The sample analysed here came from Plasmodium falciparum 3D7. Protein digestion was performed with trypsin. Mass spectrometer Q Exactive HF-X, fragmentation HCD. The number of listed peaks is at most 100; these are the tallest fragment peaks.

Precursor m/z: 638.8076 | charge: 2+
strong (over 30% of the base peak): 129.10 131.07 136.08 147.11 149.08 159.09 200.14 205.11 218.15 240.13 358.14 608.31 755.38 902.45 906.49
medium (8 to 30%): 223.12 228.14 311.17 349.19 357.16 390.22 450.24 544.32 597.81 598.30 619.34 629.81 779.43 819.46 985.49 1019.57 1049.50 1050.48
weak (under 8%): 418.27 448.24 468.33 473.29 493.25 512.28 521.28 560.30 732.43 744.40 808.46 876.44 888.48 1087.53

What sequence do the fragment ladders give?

The precursor at m/z 638.8076 with charge 2+ has a neutral mass of 1275.601 Da.

y series (read from the C-terminus; start 19.018, water plus a proton):
y1 147.11: +128.09 = K
y2 218.15: +71.04 = A
y3 349.19: +131.04 = M
y4 450.24: +101.05 = T
y5 521.28: +71.04 = A
y6 608.31: +87.03 = S
y7 755.38: +147.07 = F
y8 902.45: +147.07 = F
Gap from the last y ion to MH+: 374.16 = unidentified residues

Together the steps give {374.16}FFSATMAK, with each open stretch written as its mass.

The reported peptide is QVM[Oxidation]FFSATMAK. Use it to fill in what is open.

Gap 374.16 -> QVM[Oxidation] (374.162)
The peptide's calculated mass is 1275.599 Da.

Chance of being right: 0.99
Ions assigned: y1-H2O+ (129.10), y1+ (147.11), a2+ (200.14), y2+ (218.15), b2+ (228.14), b3-CH4SO+ (311.17), y3+ (349.19), b3-H2O+ (357.16), b3-NH3+ (358.14), y4+ (450.24), y5+ (521.28), y6+ (608.31), p-H2O++ (629.81), y7+ (755.38), y8+ (902.45), y9-CH4SO+ (985.49)